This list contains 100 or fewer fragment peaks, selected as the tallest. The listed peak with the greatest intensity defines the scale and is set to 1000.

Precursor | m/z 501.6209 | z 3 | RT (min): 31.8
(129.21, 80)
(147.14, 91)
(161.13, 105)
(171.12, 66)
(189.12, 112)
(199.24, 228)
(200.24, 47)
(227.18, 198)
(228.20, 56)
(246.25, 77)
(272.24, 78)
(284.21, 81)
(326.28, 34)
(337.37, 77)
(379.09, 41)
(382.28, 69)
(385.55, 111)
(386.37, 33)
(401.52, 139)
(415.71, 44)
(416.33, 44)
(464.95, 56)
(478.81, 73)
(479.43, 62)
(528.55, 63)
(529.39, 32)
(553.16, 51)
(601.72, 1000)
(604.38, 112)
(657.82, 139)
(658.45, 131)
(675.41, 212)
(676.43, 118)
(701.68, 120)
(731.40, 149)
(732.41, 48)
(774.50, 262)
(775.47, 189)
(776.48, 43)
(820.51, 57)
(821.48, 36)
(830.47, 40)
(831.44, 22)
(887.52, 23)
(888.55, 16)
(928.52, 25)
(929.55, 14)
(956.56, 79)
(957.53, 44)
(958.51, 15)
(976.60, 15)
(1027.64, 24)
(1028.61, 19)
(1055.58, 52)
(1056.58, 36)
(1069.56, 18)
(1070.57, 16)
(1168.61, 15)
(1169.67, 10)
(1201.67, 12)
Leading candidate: TSLPQRPPPPWVK - 0.99
Mods: none
Molecular formula: C71H111N19O17
Precursor mass error: +0.2 ppm
From protein: Protein Shroom3 (Shroom3, Q9QXN0)
Location: 1414-1426
Protein's organism: Mus musculus
Precursor neutral mass: 1501.841 Da
Order not fixed by the main ion series: P7-W11
Explained peaks: 129.21 = y1-18, 147.14 = y1, 161.13 = a2, 171.12 = b2-18, 189.12 = b2, 246.25 = y2, 284.21 = b3-18, 401.52 = y10^3, 478.81 = b9-18^2, 553.16 = y9^2, 601.72 = y10^2, 657.82 = y11^2, 701.68 = y12^2, 820.51 = y7, 821.48 = y7 isotope, 956.56 = b9-18, 976.60 = y8, 1201.67 = y10

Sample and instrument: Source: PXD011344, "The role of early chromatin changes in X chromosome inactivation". Sample source (organism): Mus musculus. The sample: strain: TX1072 female embryonic stem cell line or derived clone; material: embryonic stem cell nuclear extract; extract: anti-FLAG immunoprecipitation, on-bead digest. Enzyme used for proteolysis: trypsin. Mass spectrometer Orbitrap Fusion, fragmentation HCD. Fragment masses are of low resolution, good to about 0.5 m/z.